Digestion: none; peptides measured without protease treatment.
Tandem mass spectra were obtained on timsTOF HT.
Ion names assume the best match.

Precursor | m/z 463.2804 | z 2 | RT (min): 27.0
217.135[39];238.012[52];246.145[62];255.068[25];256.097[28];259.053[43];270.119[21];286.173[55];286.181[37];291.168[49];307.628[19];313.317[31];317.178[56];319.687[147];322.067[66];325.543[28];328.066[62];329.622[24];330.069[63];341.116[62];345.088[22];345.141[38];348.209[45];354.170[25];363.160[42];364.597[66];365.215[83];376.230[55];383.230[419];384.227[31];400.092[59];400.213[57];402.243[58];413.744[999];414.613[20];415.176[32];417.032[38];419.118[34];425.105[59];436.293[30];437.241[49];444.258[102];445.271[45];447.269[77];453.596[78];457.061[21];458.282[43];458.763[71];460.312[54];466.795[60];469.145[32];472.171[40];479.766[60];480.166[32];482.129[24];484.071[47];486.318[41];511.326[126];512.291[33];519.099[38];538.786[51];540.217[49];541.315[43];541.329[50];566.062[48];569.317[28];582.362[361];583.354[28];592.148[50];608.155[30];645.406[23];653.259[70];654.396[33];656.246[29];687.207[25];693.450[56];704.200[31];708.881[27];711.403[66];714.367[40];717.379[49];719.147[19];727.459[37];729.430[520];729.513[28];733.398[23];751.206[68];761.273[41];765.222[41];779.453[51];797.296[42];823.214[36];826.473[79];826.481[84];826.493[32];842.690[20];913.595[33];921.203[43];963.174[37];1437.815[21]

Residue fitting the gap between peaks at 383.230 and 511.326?
A gap of 128.096 fits lysine (K), residue mass 128.095.

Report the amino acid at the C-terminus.
Glycine [G].

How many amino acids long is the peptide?
The peptide has 9 residues.

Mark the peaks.
286.173 is y3 | 383.230 is y4 | 511.326 is y5 | 582.362 is y6 | 729.430 is y7 | 365.215 is y7(2+) | 826.481 is y8 | 413.744 is y8(2+) | 436.293 is KPPL internal | 444.258 is PFAK internal | 541.315 is PFAKP internal

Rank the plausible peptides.
VPFAKPPLG
Certainty: 99%

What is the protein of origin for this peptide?
Liver carboxylesterase 1 (Ces1, Q8VCC2), residues 53 to 61; number of other genes with the same peptide: 6.